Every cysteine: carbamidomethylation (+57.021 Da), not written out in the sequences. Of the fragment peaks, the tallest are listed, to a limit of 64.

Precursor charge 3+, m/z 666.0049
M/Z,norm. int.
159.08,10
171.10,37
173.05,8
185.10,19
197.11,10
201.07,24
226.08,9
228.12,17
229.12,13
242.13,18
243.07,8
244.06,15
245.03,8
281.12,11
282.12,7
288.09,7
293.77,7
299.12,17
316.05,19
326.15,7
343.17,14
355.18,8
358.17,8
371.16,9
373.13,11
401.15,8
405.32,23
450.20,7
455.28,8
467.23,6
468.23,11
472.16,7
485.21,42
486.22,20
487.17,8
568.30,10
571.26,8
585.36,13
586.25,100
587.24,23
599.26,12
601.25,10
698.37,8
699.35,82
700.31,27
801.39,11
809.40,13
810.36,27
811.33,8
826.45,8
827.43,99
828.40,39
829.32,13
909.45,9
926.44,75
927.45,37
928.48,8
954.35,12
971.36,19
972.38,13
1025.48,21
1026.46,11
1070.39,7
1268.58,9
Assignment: GLAEDIENEVVQITWNR(+10), 99%
Modifications: a heavy SILAC label on R17
Formula: C80[13C]6H136N20[15N]4O30
Precursor mass error: -0.4 ppm
Explained intensity: 74%
Bonds covered: 13 of 16
Protein match: 116 kDa U5 small nuclear ribonucleoprotein component (EFTUD2, Q15029)
Protein positions: 695-711
Protein's organism: Homo sapiens
Observed mass: 1994.993 Da
Order not shown by the fragments: G1-L2, D5-I6, N8-E9
Peak annotations: 586.25 = y4; 827.43 = y6; 699.35 = y5; 926.44 = y7; 485.21 = y3; 828.40 = y6+i; 171.10 = b2; 927.45 = y7+i; 810.36 = y6-NH3; 700.31 = y5+i; 587.24 = y4+i; 1025.48 = y8; 185.10 = y1; 971.36 = b9; 242.13 = b3; 299.12 = y2; 343.17 = a4; 809.40 = y6-H2O; 585.36 = b11^2; 972.38 = b9+i; 599.26 = b6; 954.35 = b9-NH3; 468.23 = y3-NH3 or b5-H2O; 1026.46 = y8+i; 281.12 = y2-H2O; 568.30 = y4-H2O; 159.08 = imm W; 1268.58 = y10; 909.45 = y7-NH3; 371.16 = b4; 811.33 = y6-NH3+i; 571.26 = a6; 1070.39 = b10; 293.77 = y4^2; 467.23 = y3-H2O

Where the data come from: Derived from Homo sapiens. For these measurements the instrument was Orbitrap Fusion. Fragment masses are of low resolution, good to about 0.5 m/z.